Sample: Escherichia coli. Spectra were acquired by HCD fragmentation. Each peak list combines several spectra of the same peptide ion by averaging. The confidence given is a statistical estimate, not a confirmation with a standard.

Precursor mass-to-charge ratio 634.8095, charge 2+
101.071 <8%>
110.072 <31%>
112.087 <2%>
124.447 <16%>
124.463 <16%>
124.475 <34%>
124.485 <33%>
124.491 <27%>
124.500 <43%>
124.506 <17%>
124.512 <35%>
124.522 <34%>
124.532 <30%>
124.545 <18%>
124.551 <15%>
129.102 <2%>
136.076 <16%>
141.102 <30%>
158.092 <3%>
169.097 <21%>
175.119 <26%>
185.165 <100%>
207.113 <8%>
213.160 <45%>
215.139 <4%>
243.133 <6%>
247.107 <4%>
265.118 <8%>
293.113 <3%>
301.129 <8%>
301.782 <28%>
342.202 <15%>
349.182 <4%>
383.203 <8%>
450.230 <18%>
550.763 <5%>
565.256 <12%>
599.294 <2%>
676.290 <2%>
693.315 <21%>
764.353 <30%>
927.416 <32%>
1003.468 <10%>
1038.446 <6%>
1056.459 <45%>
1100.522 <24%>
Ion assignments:
| m/z | ion |
|---|---|
| 175.119 | y1 +R |
| 349.182 | y3 +SS |
| 450.230 | y4 +T |
| 565.256 | y5 +D |
| 693.315 | y6 +Q |
| 764.353 | y7 +A |
| 927.416 | y8 +Y |
| 1056.459 | y9 +E |
| 213.160 | b2 +VI |
| 342.202 | b3 +E |
| 158.092 | y1-NH3 |
| 676.290 | y6-NH3 |
| 1038.446 | y9-H2O |
| 185.165 | a2 |
| 215.139 | IE-CO internal |
| 243.133 | IE internal |
| 265.118 | EY-CO internal |
| 293.113 | EY internal |
| 101.071 | immonium Q |
| 112.087 | immonium R-NH3 |
| 136.076 | immonium Y |
Shortlist:
- VIEYAQDTSSR: firm
Elemental formula: C53H85N15O21
Calculated monoisotopic mass: 1267.6044 Da
Explained intensity: 45%
Protein: Phage T7 exclusion protein (pifA, P96329)
Stretches of unproven order: V1-I2